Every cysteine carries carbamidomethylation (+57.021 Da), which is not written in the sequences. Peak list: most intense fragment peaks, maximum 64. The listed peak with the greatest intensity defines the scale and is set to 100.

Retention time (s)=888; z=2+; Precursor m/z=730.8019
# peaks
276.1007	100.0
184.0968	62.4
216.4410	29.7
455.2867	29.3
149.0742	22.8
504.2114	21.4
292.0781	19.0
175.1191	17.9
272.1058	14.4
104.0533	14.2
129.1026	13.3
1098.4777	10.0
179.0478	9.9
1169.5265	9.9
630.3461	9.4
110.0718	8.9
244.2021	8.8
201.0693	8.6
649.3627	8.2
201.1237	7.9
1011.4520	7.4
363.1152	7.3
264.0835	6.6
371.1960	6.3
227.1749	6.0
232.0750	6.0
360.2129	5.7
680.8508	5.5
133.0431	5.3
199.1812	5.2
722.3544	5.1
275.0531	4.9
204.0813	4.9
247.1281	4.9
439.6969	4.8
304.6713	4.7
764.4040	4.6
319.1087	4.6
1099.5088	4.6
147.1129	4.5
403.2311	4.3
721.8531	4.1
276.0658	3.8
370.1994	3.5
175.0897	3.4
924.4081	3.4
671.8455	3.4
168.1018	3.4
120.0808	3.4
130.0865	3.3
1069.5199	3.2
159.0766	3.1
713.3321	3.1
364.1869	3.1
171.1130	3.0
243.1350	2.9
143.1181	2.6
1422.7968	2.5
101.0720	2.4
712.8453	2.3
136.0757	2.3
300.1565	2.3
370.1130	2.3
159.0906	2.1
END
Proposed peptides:
  MCASSCDFVK(+100.02)R, probability 0.99
Theoretical neutral mass: 1459.5894 Da
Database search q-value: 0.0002
Protein: Lymphocyte antigen 6H (Ly6h, Q9WUC3)
Residues: 71-81
Ion assignments:
104.0533 imm(M)
120.0808 imm(F)
133.0431 imm(C(cam))
175.1191 y1
264.0835 a2
292.0781 b2
363.1152 b3
403.2311 y2
649.3627 y4
764.4040 y5
924.4081 y6
1011.4520 y7
1098.4777 y8
1169.5265 y9

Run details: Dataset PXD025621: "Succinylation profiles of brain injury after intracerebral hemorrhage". organism=Mus musculus. Cleavage enzyme: trypsin. Mass spectrometer: Q Exactive HF. Fragmentation method: HCD.